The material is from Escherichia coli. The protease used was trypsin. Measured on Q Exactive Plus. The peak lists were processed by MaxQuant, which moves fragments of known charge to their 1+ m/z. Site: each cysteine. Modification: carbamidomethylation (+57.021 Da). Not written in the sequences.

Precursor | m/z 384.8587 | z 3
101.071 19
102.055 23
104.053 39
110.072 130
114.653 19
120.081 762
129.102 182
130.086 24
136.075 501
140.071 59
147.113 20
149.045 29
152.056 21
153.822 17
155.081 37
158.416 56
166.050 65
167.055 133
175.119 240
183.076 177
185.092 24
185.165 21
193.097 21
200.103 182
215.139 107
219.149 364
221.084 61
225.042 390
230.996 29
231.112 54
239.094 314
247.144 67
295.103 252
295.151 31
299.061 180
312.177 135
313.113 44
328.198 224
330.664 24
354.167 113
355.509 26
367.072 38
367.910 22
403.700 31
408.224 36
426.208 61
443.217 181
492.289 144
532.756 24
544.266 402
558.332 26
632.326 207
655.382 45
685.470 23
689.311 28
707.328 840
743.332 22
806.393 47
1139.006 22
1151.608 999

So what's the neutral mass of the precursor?
1151.554 Da. Working: subtract the proton mass 1.00728 from the m/z, then multiply by 3.

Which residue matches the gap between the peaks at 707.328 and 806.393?
They sit 99.065 apart, and that matches valine (V) (residue mass 99.068).

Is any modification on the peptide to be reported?
No, none to report.

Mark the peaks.
101.071  Imm-Q
104.053  Imm-M
110.072  Imm-H
120.081  Imm-F
136.075  Imm-Y
175.119  y1
183.076  b2-NH3
200.103  b2
219.149  internal-FV-CO
247.144  internal-FV
295.151  y2-NH3
312.177  y2
354.167  y5²⁺
403.700  y6²⁺
443.217  y3
532.756  y8-NH3²⁺
544.266  y4
689.311  y5-H2O
707.328  y5
806.393  y6

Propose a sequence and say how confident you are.
AQFVYTMHR, probability 99%

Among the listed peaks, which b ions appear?
b2.

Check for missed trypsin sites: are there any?
Count: 0.

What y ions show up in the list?
y1, y2, y3, y4, y5 and y6.